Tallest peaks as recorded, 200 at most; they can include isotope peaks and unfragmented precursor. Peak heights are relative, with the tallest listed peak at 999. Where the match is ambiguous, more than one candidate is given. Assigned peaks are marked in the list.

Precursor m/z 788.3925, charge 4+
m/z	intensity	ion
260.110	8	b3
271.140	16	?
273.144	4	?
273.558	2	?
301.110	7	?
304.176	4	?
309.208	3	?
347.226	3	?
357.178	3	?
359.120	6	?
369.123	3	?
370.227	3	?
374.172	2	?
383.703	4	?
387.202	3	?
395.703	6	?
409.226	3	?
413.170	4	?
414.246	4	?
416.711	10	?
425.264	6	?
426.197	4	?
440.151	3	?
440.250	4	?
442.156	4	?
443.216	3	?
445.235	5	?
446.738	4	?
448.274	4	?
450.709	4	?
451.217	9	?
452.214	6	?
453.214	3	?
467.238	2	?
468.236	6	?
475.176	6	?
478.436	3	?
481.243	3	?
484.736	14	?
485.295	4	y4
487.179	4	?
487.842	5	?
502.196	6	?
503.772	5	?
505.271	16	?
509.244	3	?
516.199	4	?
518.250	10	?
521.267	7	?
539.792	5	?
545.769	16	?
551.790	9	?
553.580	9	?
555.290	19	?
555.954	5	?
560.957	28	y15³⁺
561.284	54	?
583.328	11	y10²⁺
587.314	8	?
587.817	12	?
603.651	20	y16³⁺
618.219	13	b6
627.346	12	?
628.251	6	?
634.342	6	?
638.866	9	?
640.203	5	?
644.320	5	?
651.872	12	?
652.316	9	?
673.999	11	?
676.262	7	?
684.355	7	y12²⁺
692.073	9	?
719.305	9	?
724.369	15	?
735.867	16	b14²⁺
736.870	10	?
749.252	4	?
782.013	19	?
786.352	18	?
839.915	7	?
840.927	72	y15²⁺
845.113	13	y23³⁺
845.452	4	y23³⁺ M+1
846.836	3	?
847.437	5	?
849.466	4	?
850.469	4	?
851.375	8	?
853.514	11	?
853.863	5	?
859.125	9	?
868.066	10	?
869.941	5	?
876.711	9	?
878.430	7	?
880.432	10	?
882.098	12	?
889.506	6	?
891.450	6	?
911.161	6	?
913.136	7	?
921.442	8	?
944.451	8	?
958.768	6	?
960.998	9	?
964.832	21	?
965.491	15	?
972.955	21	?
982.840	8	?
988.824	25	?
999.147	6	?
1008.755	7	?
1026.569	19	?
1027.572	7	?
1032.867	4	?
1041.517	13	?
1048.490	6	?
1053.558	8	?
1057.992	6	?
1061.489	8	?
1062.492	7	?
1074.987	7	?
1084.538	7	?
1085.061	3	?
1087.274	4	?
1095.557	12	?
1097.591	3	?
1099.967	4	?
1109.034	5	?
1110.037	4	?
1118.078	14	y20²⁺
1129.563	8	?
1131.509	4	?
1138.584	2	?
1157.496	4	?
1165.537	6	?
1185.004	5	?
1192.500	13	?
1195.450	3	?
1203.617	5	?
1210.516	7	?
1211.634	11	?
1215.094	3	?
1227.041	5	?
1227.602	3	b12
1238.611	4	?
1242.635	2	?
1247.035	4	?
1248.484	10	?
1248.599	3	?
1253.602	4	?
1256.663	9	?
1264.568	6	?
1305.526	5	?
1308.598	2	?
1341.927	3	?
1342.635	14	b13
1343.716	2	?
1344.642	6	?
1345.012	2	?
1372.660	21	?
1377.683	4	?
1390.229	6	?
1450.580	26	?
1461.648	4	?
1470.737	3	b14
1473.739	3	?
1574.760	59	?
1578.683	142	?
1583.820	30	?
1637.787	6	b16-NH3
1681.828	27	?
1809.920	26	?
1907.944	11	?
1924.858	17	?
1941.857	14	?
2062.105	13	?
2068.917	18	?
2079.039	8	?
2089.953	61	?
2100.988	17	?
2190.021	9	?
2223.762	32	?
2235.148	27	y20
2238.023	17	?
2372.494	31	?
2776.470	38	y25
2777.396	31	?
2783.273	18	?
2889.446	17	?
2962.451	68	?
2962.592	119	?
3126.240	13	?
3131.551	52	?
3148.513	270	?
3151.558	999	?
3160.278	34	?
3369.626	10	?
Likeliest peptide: GMADQDGLKPTIDKPSEDSPPLEMLGPRR (0.90)
PTMs: none | Chemical formula: C133H220N38O46S2 | Error: -2.4 ppm | Explained intensity: 8% | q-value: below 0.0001 | Protein match: Inter-alpha-trypsin inhibitor heavy chain H1 (ITIH1, P19827)

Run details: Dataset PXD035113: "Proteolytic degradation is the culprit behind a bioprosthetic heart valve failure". Derived from Homo sapiens. The peptides result from digestion with trypsin. Instrument = maXis.